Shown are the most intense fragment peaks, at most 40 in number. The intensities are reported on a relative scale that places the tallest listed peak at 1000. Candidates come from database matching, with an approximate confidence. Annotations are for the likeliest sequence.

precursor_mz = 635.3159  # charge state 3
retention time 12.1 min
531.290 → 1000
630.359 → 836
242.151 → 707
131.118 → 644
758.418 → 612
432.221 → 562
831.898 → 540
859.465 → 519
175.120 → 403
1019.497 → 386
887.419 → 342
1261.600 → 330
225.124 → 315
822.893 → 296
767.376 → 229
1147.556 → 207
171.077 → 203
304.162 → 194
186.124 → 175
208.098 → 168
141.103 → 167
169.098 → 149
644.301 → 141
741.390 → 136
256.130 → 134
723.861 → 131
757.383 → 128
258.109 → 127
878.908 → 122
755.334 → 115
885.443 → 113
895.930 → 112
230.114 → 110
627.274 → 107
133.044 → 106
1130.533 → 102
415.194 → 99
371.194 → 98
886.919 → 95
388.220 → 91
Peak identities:
y1	175.12
y2	304.16
y3	432.22
y4	531.29
y5	630.36
y6	758.42
y7	859.47
y8	1019.50
y9	1147.56
y10	1261.60
y11²⁺	723.86
y12²⁺	767.38
y13²⁺	831.90
y14²⁺	895.93
b2	242.15
b3	371.19
b6	757.38
b7	885.44
y3-NH3	415.19
y6-NH3	741.39
y9-NH3	1130.53
y13-H2O²⁺	822.89
y14-H2O²⁺	886.92
y14-NH3²⁺	887.42
b2-NH3	225.12
internal-TQ	230.11
internal-QE	258.11
Imm-C(cam)	133.04
Ranked matches:
  IQESK(cam)NQC(cam)TQVVQER (fairly confident, 90%)
Calculated mass: 1902.9218 Da
Share of listed intensity explained: 80%
Bonds covered: 14 of 14
Protein: Desmoplakin (DSP, P15924)
Residues: 1798-1812
Taxon: Homo sapiens

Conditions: This one is from Homo sapiens. Sample conditions: material: skin; fraction: upper gel band. Digest: trypsin. Fragmentation by HCD; spectra measured on Orbitrap Eclipse.